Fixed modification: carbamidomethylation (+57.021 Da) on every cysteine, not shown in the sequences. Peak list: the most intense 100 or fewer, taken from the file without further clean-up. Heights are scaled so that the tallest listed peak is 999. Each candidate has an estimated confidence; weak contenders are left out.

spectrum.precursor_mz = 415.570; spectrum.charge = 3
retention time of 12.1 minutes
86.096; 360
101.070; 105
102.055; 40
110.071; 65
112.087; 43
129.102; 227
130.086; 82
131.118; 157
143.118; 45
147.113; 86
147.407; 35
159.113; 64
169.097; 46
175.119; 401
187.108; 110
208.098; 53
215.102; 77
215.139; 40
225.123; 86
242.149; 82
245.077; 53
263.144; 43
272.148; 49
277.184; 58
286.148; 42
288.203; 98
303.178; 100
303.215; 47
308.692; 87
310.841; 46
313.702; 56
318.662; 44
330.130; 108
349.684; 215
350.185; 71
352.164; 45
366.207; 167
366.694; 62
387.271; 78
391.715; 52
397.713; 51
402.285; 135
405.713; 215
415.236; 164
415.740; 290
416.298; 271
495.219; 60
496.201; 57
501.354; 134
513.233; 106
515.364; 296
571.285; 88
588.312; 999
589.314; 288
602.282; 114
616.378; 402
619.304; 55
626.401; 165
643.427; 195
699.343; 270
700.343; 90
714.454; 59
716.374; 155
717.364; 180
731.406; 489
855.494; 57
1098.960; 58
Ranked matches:
1) KDEGTAQVIRK	almost certain, 99%
Theoretical neutral mass: 1243.6884 Da
Backbone bonds with an ion: 5 of 10
Protein match: Rhoptry neck protein RON3 (RON3, S8EX30)
Location: 1165-1175
Stretches of unproven order: K1-T5, V8-I9
Peak labels:
- L/I immonium, 86.096
- Q immonium, 101.070
- E immonium, 102.055
- R-NH3 immonium, 112.087
- y1-H2O, 129.102
- y1-NH3, 130.086
- y1, 147.113
- y2, 303.215
- y5-NH3++, 313.702
- b5-H2O, 513.233
- y4, 515.364
- b6, 602.282
- y5-NH3, 626.401
- y5, 643.427
- y6, 714.454
- y8-NH3, 855.494

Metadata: Organism: Toxoplasma gondii ME49. The sample: strain: ME49; extract: in-gel tryptic digest. Enzyme used for proteolysis: trypsin. Instrument used: Orbitrap Eclipse.